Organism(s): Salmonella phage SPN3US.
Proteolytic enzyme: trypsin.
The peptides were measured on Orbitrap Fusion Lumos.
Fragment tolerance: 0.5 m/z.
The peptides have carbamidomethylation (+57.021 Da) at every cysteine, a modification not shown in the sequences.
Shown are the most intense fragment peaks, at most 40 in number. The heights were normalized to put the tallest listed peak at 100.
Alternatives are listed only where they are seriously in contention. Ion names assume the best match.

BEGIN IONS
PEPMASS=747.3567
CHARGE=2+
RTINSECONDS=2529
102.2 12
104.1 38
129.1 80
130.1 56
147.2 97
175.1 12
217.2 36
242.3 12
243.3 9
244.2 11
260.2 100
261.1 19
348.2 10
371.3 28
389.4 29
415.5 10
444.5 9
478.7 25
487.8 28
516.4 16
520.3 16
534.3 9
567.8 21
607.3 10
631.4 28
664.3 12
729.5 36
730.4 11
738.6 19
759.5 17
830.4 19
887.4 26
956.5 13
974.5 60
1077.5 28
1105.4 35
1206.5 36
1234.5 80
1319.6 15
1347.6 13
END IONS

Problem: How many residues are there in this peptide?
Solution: A total of 13 residues.

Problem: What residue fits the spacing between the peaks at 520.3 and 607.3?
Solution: That is a gap of 87.0, so it matches serine (S) (residue mass 87.0).

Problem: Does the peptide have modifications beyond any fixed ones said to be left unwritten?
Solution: Nope.

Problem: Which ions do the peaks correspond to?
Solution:
147.2	y1+
260.2	y2+
389.4	y3+
520.3	y4+
607.3	y5+
664.3	y6+
567.8	y10++
516.4	b4+
631.4	b5+
759.5	b6+
830.4	b7+
887.4	b8+
444.5	b8++
974.5	b9+
487.8	b9++
1105.4	b10+
1234.5	b11+
1347.6	b12+
129.1	y1-H2O+
242.3	y2-H2O+
371.3	y3-H2O+
956.5	b9-H2O+
217.2	a2+
1077.5	a10+
1319.6	a12+
738.6	p-H2O++

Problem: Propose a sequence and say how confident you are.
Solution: MIDRDQAGSMELK
How sure: firm

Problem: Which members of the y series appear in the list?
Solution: y1, y2, y3, y4, y5, y6 and y10.

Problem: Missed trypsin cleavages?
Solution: Yes; the enzyme missed 1, after R4.